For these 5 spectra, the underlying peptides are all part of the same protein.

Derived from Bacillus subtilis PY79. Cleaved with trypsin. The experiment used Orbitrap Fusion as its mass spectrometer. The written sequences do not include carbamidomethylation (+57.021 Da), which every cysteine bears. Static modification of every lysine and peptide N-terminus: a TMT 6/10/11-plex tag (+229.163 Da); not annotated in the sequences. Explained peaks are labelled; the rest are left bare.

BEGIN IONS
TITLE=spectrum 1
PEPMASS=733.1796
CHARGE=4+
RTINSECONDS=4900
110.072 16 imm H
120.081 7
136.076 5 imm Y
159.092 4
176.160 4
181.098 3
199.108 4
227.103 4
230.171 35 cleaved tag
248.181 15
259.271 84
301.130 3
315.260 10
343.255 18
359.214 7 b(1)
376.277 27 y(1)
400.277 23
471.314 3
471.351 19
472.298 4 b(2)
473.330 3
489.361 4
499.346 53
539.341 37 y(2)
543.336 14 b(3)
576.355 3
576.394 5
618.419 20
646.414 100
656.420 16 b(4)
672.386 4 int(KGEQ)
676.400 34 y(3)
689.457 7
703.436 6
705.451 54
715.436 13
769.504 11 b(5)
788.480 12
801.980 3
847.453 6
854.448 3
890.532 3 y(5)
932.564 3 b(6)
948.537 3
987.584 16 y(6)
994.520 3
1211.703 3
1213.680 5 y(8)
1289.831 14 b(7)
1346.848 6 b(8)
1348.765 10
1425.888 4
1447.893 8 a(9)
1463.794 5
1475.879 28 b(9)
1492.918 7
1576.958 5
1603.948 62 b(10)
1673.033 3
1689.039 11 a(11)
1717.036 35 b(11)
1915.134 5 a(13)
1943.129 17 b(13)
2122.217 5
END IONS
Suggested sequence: ELALLYKGEQLPEPTLHYK (almost certain, 99%)

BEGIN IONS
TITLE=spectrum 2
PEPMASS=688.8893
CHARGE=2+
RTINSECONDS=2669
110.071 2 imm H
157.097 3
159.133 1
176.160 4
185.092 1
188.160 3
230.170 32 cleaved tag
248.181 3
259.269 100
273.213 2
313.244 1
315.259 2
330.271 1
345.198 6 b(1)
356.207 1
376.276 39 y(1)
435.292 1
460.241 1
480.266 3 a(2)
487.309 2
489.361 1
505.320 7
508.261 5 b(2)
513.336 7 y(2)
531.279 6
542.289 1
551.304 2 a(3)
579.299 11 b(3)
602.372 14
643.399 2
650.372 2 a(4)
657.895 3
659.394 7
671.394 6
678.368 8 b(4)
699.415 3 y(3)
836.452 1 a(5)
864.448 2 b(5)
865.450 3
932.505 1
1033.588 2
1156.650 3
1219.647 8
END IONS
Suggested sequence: DYAVWHK (almost certain, 99%)

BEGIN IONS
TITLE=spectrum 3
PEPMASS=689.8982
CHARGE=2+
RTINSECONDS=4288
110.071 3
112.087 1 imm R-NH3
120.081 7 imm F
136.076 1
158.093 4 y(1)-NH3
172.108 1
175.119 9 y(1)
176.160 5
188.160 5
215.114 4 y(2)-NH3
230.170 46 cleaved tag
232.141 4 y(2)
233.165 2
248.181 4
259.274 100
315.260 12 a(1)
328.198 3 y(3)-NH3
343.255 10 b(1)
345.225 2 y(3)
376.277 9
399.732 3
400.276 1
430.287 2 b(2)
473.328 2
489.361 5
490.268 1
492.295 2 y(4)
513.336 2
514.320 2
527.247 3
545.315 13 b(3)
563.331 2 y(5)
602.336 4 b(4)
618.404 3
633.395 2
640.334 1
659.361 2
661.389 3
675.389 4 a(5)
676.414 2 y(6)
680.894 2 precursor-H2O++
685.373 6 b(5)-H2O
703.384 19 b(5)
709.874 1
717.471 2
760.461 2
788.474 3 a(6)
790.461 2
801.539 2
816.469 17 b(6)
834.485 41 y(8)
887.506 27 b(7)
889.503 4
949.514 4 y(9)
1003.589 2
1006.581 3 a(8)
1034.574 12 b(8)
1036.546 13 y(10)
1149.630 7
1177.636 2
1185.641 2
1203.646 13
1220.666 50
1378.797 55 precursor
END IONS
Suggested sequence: LSDGTLAFIGR (almost certain, 99%)
Probable co-eluting peptide: IGNFVEIK, charge 2, m/z 689.43; its peaks: y(1) 376.277, b(2) 400.276, y(2) 489.361, b(3) 514.320, y(3) 618.404, b(4) 661.389, y(4) 717.471, b(5) 760.461, b(6) 889.503

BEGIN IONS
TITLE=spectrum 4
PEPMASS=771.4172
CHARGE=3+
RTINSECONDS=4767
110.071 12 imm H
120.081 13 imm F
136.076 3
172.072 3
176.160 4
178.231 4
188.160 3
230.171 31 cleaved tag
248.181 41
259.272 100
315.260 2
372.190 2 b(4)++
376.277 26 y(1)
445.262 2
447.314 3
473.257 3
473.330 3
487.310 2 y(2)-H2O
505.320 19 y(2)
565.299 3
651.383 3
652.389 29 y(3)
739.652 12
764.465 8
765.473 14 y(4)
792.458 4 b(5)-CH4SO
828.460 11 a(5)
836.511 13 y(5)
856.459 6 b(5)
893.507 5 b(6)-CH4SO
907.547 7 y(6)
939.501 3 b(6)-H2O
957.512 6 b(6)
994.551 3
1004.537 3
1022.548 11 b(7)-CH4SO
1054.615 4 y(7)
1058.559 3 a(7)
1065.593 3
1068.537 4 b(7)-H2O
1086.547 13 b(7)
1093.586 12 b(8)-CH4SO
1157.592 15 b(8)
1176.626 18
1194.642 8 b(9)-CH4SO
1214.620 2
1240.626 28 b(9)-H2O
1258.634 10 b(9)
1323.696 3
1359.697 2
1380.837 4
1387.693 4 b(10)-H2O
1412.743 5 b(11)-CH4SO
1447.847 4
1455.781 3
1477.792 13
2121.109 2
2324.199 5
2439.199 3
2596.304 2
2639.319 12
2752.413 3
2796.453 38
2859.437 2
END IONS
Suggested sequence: HM[Oxidation]TQITEATFAALFEK (almost certain, 99%)

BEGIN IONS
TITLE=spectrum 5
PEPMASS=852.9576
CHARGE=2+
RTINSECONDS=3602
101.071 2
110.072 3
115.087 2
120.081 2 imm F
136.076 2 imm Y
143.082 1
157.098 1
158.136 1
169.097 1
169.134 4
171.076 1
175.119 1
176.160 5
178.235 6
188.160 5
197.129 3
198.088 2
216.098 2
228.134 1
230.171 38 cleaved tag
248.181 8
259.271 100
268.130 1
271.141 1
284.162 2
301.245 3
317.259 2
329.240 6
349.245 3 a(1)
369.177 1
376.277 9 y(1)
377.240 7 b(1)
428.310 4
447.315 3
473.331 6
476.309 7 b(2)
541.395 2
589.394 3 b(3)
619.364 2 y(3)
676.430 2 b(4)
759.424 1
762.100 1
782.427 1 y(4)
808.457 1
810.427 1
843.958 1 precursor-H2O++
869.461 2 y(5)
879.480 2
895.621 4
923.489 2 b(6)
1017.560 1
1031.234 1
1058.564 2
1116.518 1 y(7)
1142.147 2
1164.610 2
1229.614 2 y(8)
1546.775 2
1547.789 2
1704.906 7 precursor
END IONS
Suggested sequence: FVLSCSYNEK (almost certain, 99%)

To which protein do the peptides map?
Surfactin synthase subunit 2 (srfAB, Q04747).